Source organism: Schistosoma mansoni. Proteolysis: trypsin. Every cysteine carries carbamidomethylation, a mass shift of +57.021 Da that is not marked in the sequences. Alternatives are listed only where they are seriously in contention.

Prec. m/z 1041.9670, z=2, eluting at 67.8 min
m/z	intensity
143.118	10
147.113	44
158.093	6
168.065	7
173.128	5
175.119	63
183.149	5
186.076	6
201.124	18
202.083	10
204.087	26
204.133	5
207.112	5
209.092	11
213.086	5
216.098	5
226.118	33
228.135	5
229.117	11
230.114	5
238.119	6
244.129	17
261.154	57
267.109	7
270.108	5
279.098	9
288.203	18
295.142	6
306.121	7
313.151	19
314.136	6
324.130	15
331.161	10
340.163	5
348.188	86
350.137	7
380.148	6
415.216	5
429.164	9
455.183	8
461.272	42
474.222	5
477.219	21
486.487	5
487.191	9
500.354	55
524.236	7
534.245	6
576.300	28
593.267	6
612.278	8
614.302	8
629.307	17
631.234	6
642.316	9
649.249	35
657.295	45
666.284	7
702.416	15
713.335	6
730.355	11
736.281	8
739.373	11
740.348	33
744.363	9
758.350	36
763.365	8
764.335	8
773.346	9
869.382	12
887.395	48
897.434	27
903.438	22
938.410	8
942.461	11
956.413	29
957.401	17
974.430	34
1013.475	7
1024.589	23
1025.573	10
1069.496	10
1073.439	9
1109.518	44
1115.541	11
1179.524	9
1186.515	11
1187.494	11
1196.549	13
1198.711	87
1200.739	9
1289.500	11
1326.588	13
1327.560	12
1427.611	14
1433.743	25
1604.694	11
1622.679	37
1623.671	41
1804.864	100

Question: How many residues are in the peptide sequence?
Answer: The peptide is 19 residues long.

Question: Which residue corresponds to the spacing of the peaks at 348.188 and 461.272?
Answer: Peak-to-peak difference 113.084; matches leucine or isoleucine (L/I), residue mass 113.084.

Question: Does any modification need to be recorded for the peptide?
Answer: No.

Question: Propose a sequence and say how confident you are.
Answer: GLYGEHTESPDGTYDISNK [99%]

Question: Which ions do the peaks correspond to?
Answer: 143.12 [a2], 147.11 [y1], 244.13 [y2-NH3], 261.15 [y2], 270.11 [internal PDG], 306.12 [internal GEH-H2O], 314.14 [internal ESP], 324.13 [internal GEH], 331.16 [y3-NH3], 348.19 [y3], 350.14 [internal YGE], 380.15 [internal TYD], 429.16 [internal ESPD], 461.27 [y4], 576.30 [y5], 629.31 [a6], 649.25 [internal PDGTYD], 657.30 [b6], 730.36 [a7], 739.37 [y6], 740.35 [b7-H2O], 758.35 [b7], 773.35 [y14-H2O++], 869.38 [b8-H2O], 887.40 [b8], 897.43 [y8], 956.41 [b9-H2O], 974.43 [b9], 1013.48 [y18++], 1109.52 [y10], 1179.52 [y11-NH3], 1186.52 [b11], 1196.55 [y11], 1622.68 [b15], 1623.67 [b15 isotope]

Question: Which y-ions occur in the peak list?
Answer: y1, y2, y3, y4, y5, y6, y8, y10, y11 and y18.

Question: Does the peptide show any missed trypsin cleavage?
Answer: None.